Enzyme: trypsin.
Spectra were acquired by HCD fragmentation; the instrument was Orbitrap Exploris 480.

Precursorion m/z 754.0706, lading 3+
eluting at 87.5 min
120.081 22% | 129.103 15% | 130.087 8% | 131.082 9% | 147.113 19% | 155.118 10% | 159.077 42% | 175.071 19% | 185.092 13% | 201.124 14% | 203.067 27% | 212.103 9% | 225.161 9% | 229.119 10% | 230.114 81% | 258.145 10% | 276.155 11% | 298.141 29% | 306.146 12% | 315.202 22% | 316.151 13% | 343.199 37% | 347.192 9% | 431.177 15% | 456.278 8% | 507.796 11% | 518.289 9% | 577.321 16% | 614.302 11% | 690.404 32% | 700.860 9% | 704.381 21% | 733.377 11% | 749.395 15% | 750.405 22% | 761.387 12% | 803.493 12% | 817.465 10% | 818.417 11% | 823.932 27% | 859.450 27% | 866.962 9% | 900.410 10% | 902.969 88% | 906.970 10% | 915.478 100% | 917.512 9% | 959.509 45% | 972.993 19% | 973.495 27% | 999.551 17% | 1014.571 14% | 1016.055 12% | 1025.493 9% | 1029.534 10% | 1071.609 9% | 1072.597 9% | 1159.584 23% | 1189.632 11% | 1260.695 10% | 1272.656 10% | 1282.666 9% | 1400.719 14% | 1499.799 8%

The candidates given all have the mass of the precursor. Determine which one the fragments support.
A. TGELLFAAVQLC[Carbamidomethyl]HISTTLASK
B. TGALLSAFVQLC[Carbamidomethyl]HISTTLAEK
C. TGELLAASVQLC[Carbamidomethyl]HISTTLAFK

Option: B; peptide: TGALLSAFVQLC[Carbamidomethyl]HISTTLAEK.

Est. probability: 0.99
Labelled peaks: {"120.081": "Imm-F", "129.103": "y1-H2O+", "130.087": "y1-NH3+", "131.082": "a2+", "147.113": "y1+", "159.077": "b2+", "201.124": "internal LS", "212.103": "b3-H2O+", "230.114": "b3+", "258.145": "y2-H2O+", "276.155": "y2+", "306.146": "internal SAF", "315.202": "a4+", "343.199": "b4+", "347.192": "y3+", "456.278": "b5+", "700.860": "y12++", "749.395": "y7+", "750.405": "y13++", "823.932": "y14++", "859.450": "y15++", "902.969": "y16++", "959.509": "y17++", "999.551": "y9+", "1016.055": "y18++", "1159.584": "y10+", "1272.656": "y11+", "1400.719": "y12+", "1499.799": "y13+"}
Probable co-eluting peptide: DSLDPSFTHAMQLLSVEIEK/3 at m/z 754.05, with b2+ 203.067, b3+ 316.151, b4+ 431.177, y6+ 704.381, y7+ 817.465, y11+ 1260.695